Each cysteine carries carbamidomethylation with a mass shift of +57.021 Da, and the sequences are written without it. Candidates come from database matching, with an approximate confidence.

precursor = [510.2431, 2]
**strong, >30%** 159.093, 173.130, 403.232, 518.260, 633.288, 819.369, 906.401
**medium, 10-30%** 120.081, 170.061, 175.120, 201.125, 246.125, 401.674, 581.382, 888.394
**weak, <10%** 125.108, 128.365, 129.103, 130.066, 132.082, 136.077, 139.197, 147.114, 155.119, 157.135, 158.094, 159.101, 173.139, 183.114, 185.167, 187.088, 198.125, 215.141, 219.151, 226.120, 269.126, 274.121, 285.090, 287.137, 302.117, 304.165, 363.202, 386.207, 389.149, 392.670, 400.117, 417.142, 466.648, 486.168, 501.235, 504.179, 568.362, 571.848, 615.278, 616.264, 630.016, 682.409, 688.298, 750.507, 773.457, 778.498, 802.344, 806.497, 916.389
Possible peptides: {"LSWDDVER": 0.99}
Elemental formula: C44H66N12O16
Theoretical neutral mass: 1018.4720 Da
Precursor error: -0.3 ppm
Intensity explained: 78%
Bond coverage: 7 of 7
Protein match: Ubiquitin-like protein 4A (LOC113502275, A0A7E5WFU9)
Location: 114-121
Observed mass: 1018.472 Da
Peak assignments:
mz,ion
175.120,y1 +R
304.165,y2 +E
403.232,y3 +V
518.260,y4 +D
633.288,y5 +D
819.369,y6 +W
906.401,y7 +S
201.125,b2 +LS
158.094,y1-NH3
287.137,y2-NH3
386.207,y3-NH3
615.278,y5-H2O
616.264,y5-NH3
802.344,y6-NH3
401.674,y6-NH3^2
888.394,y7-H2O
183.114,b2-H2O
173.130,a2
246.125,int(SW-CO)
274.121,int(SW)
302.117,int(WD)
389.149,int(SWD)
417.142,int(WDD)
504.179,int(SWDD)
159.093,immonium W

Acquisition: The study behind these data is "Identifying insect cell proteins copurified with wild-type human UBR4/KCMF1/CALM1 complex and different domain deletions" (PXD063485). The sample was prepared from Trichoplusia ni. Sample conditions: strain: High Five cells; material: purified recombinant human UBR4/KCMF1/CALM1 complex with copurified insect proteins; extract: HisTrap affinity and size-exclusion purification. The proteins were cleaved with trypsin. MS/MS on Orbitrap Exploris 480, fragmentation by HCD.